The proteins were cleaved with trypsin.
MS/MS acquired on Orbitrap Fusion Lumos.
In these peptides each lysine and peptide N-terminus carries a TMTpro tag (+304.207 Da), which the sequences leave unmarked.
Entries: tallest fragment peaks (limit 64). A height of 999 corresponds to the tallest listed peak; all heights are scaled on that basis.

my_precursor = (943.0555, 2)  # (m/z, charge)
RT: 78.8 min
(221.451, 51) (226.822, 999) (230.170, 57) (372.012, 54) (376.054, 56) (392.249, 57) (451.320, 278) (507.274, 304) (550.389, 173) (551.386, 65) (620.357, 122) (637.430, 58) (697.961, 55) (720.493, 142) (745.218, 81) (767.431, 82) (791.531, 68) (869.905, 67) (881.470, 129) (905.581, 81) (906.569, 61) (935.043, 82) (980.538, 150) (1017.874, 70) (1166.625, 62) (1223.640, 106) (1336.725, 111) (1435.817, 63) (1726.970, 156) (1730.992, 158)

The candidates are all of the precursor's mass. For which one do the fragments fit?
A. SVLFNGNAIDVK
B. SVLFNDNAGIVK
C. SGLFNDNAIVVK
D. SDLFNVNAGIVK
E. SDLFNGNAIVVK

Choice D, SDLFNVNAGIVK. Matched b and y ions stand at 3 for A, 7 for B, 3 for C, 11 for D and 7 for E.

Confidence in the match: 99%
Peak identities:
392.249 b1
451.320 y1
507.274 b2
550.389 y2
620.357 b3
720.493 y4
767.431 b4
791.531 y5
881.470 b5
905.581 y6
980.538 b6